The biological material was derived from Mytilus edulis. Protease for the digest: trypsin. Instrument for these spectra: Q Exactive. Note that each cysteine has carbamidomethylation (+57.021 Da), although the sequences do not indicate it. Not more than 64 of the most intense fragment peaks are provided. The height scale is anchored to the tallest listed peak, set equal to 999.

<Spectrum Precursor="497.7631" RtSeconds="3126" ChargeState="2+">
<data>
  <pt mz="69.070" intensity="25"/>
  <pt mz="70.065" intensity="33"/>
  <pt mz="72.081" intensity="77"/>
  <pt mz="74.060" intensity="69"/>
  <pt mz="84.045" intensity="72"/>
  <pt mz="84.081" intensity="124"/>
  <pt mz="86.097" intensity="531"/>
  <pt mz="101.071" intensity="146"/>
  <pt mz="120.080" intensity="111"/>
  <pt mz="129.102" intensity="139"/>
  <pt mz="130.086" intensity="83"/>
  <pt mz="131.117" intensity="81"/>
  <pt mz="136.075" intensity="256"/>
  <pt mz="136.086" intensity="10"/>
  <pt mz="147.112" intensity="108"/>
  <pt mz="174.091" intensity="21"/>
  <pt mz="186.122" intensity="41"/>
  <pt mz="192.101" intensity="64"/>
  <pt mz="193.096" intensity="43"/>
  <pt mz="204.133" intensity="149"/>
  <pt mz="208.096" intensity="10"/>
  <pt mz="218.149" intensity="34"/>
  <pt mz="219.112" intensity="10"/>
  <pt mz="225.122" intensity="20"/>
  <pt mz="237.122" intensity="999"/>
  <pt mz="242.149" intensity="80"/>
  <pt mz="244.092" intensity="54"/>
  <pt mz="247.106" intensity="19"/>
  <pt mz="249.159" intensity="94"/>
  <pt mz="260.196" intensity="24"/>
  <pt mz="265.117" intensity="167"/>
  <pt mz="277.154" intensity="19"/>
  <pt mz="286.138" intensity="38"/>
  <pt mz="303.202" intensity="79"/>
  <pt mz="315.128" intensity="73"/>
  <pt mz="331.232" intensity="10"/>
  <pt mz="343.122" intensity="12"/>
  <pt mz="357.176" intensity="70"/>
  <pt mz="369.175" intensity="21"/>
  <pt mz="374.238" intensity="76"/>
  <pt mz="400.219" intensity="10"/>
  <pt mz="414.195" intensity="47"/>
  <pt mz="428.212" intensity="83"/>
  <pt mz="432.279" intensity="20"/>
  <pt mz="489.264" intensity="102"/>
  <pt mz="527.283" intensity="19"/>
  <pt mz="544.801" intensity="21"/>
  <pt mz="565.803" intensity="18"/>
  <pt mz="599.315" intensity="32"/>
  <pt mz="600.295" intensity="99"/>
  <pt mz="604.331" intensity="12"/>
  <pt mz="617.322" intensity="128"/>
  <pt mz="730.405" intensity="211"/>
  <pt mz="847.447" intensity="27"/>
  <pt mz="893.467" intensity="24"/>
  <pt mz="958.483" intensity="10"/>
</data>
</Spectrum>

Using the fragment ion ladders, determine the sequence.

Precursor m/z 497.7631 at 2+ works out to 993.512 Da neutral mass.

y ladder, read from the C-terminal end, beginning with water plus a proton (19.018):
y1 147.112: +128.094 = K
y2 204.133: +57.021 = G
y3 303.202: +99.069 = V
y4 374.238: +71.036 = A
y5 489.264: +115.026 = D
y6 617.322: +128.058 = Q
y7 730.405: +113.083 = L/I
y8 893.467: +163.062 = Y
Whole peptide (MH+) minus the last y ion: 101.05 = T

The peptide matched here is TYIQDAVGK; its mass is calculated as 993.513 Da. Note that the steps do not separate L from I.

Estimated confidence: confident
Interpreted peaks:
m/z 72.081: V immonium
m/z 74.060: a(1)+
m/z 84.045: Q-NH3 immonium
m/z 84.081: K-NH3 immonium
m/z 86.097: L/I immonium
m/z 101.071: Q immonium
m/z 129.102: y(1)-H2O+
m/z 130.086: y(1)-NH3+
m/z 136.075: Y immonium
m/z 147.112: y(1)+
m/z 186.122: y(2)-H2O+
m/z 204.133: y(2)+
m/z 237.122: a(2)+
m/z 242.149: internal IQ
m/z 244.092: internal QD
m/z 247.106: b(2)-H2O+
m/z 249.159: internal YI-CO
m/z 265.117: b(2)+
m/z 277.154: internal YI
m/z 286.138: internal DAV
m/z 303.202: y(3)+
m/z 315.128: internal QDA
m/z 357.176: internal IQD
m/z 374.238: y(4)+
m/z 414.195: internal QDAV
m/z 428.212: internal IQDA
m/z 489.264: y(5)+
m/z 599.315: y(6)-H2O+
m/z 600.295: y(6)-NH3+
m/z 617.322: y(6)+
m/z 730.405: y(7)+
m/z 893.467: y(8)+